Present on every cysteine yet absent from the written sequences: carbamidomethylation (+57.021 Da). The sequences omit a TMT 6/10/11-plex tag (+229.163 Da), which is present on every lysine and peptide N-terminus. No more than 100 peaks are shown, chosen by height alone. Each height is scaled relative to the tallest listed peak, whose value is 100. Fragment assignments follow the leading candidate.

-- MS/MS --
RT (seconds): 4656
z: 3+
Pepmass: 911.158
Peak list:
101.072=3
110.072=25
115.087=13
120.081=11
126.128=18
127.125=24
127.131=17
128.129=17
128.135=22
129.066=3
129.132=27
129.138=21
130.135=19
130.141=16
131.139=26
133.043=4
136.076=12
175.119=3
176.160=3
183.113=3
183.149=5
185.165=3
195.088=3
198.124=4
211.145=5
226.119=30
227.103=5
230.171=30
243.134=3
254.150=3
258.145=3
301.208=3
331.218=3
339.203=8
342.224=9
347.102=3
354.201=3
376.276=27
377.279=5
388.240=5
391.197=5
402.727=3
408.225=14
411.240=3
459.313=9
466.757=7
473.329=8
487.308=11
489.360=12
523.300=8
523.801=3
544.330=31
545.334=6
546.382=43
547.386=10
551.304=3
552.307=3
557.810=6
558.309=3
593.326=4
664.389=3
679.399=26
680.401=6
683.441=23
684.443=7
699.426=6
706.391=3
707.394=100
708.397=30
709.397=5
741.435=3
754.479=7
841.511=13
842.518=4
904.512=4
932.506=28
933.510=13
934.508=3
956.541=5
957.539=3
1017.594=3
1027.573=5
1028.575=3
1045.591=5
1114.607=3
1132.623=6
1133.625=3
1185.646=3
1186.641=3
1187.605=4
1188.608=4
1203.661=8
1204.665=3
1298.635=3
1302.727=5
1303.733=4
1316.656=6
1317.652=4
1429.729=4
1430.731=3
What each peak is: y1+ 376.276, y2+ 489.360, y3+ 546.382, y4+ 683.441, y4++ 342.224, y5+ 754.479, y6+ 841.511, y7+ 956.541, y8+ 1027.573, y9+ 1187.605, y10+ 1316.656, y11+ 1429.729, b1+ 331.218, b2+ 388.240, b3+ 487.308, b4+ 544.330, b5+ 707.394, b7+ 932.506, b8+ 1045.591, b9+ 1132.623, b10+ 1203.661, b11+ 1302.727, y10-H2O+ 1298.635, b9-H2O+ 1114.607, b10-H2O+ 1185.646, b10-NH3+ 1186.641, a3+ 459.313, a5+ 679.399, a7+ 904.512, a8+ 1017.594, internal HG 195.088, internal PQ-CO 198.124, internal PQ 226.119, internal IE 243.134, internal SAV 258.145, internal PQL 339.203, internal CAD 347.102, imm(Q) 101.072, imm(H) 110.072, imm(C(cam)) 133.043, imm(Y) 136.076, cleaved tag 230.171, reporter 126.128, reporter 127.125, reporter 127.131, reporter 128.129, reporter 128.135, reporter 129.132, reporter 129.138, reporter 130.135, reporter 130.141, reporter 131.139, y1+ isotope 377.279, b4+ isotope 545.334, y3+ isotope 547.386, a5+ isotope 680.401, y4+ isotope 684.443, b5+ isotope 708.397, b5+ 2nd isotope 709.397, y6+ isotope 842.518, b7+ isotope 933.510, b7+ 2nd isotope 934.508, y7+ isotope 957.539, y8+ isotope 1028.575, b9+ isotope 1133.625, y9+ isotope 1188.608, b10+ isotope 1204.665, b11+ isotope 1303.733, y10+ isotope 1317.652, y11+ isotope 1430.731
Peptide: TGVGYPQLSAVIECADSAHGLK (confidence 99%)
Monoisotopic mass: 2730.4416 Da | Share of listed intensity explained: 86% | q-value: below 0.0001 | Species: Mus musculus | Order not fixed by the main ion series: P6-Q7

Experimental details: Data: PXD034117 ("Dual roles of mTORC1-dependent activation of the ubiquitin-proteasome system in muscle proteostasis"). The sample is from Mus musculus. Peptides were generated by digestion with trypsin. Data were collected on Q Exactive HF.